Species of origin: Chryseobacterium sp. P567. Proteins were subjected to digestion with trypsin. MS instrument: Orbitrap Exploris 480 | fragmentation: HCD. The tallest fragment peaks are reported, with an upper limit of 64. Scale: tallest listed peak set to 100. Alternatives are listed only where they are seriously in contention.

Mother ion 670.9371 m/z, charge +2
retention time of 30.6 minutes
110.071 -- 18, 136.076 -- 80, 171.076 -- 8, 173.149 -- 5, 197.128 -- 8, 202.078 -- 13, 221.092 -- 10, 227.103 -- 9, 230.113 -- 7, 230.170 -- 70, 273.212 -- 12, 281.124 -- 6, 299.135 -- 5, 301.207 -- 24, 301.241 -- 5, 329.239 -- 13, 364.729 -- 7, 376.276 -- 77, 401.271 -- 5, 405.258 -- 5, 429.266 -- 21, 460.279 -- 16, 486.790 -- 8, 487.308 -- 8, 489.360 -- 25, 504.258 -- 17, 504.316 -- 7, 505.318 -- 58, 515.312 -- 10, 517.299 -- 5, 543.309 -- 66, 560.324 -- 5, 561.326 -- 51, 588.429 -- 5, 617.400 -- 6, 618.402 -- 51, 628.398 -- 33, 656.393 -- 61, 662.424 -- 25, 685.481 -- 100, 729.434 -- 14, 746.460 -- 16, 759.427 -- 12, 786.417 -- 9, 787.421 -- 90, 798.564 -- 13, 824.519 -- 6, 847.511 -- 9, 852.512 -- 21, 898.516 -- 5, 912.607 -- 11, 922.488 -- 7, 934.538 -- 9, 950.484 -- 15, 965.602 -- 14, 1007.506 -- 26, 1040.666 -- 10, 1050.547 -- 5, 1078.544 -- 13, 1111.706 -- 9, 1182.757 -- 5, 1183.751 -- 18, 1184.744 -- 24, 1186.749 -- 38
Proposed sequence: [+229.1629]-AQNLPVIK[+229.1629]
Reliability: high, 99%
Competing matches: none found
Modifications: a TMT 6/10/11-plex tag on the N-terminus and a TMT 6/10/11-plex tag on K8; Elemental formula: C56[13C]8H111N13[15N]2O15; Error: +0.2 ppm; Cleavage: one end was not made by the enzyme
Fragment matches: 685.481 is y4 | 376.276 is y1 | 230.170 is tag ion | 543.309 is b3 | 656.393 is b4 | 628.398 is a4 | 489.360 is y2 | 662.424 is precursor-17^2 | 301.207 is b1 | 852.512 is b6 | 429.266 is b2 | 965.602 is b7 | 798.564 is y5 | 273.212 is a1 | 912.607 is y6 | 515.312 is a3 | 1040.666 is y7 | 824.519 is a6 | 588.429 is y3 | 401.271 is a2